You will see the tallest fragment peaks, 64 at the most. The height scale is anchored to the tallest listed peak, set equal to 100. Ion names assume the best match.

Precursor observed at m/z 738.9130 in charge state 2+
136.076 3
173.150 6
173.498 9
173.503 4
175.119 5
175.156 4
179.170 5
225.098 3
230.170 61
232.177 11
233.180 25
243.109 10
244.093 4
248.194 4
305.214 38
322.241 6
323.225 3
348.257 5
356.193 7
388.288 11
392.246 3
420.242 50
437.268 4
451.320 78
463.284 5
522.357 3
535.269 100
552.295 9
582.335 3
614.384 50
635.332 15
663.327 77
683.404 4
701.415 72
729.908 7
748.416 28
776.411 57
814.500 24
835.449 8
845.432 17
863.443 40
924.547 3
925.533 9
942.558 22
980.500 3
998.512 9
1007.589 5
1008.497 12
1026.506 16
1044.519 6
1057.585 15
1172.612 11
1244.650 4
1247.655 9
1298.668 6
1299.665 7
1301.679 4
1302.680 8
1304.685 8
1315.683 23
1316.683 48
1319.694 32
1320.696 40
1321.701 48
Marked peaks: 451.320 (y1 +K[TMTpro]) | 614.384 (y2 +Y) | 701.415 (y3 +S) | 814.500 (y4 +L) | 942.558 (y5 +Q) | 1057.585 (y6 +D) | 420.242 (b1 +[TMTpro]-D) | 535.269 (b2 +D) | 663.327 (b3 +Q) | 776.411 (b4 +L) | 863.443 (b5 +S) | 1026.506 (b6 +Y) | 683.404 (y3-18) | 924.547 (y5-18) | 925.533 (y5-17) | 845.432 (b5-18) | 1008.497 (b6-18) | 392.246 (a1) | 635.332 (a3) | 748.416 (a4) | 835.449 (a5) | 998.512 (a6) | 729.908 (precursor-18^2) | 244.093 (internal DQ) | 136.076 (Imm-Y) | 305.214 (whole tag)
Putative peptide: [TMTpro]-DDQLSYK[TMTpro]
Est. probability: 0.99
Other contenders: nothing close
PTMs: a TMTpro tag on the N-terminus and a TMTpro tag on K7
Theoretical neutral mass: 1475.8117 Da
Precursor mass error: -0.2 ppm
Cleavages seen: 6 of 6
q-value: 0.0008
Neutral mass: 1475.811 Da

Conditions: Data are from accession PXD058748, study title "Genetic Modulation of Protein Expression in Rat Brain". Species sampled: Rattus norvegicus. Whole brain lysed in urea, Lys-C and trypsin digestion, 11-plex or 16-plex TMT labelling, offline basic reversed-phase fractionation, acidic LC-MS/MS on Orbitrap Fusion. Conditions of this sample: material: whole brain. Protease used: trypsin. MS2 spectra: HCD, acquired on Orbitrap Fusion.